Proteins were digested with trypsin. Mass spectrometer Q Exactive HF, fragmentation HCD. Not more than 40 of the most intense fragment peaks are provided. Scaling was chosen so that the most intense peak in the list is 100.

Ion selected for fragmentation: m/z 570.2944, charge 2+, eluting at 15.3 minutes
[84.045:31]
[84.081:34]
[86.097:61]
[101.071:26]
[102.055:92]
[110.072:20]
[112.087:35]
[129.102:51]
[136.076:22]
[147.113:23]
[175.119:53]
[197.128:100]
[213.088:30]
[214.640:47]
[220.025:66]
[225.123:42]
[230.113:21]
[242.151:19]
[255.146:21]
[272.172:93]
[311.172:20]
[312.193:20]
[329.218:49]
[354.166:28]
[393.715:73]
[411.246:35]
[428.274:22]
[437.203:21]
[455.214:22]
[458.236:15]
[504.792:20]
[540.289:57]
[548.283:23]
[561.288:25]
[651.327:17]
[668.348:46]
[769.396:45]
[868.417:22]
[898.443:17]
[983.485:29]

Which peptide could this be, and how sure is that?
(-17.03)-QIETQERPR 99%

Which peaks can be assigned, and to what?
84.045: a(1), 86.097: Imm-L/I, 101.071: Imm-Q, 102.055: Imm-E, 112.087: Imm-R-NH3, 175.119: y(1), 197.128: a(2), 225.123: b(2), 230.113: internal-TQ, 255.146: y(2)-NH3, 272.172: y(2), 354.166: b(3), 393.715: y(6) 2+, 411.246: y(3)-NH3, 428.274: y(3), 437.203: b(4)-H2O, 455.214: b(4), 458.236: y(7) 2+, 540.289: y(4)-NH3, 561.288: p-H2O 2+, 668.348: y(5)-NH3, 769.396: y(6)-NH3, 868.417: b(7), 898.443: y(7)-NH3

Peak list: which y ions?
y1, y2, y3, y6 and y7.

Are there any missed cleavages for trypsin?
No missed cleavages.

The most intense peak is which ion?
The peak at m/z 197.128 is assigned to a(2), which represents the first 2 residues (QI), charge 1+, minus CO.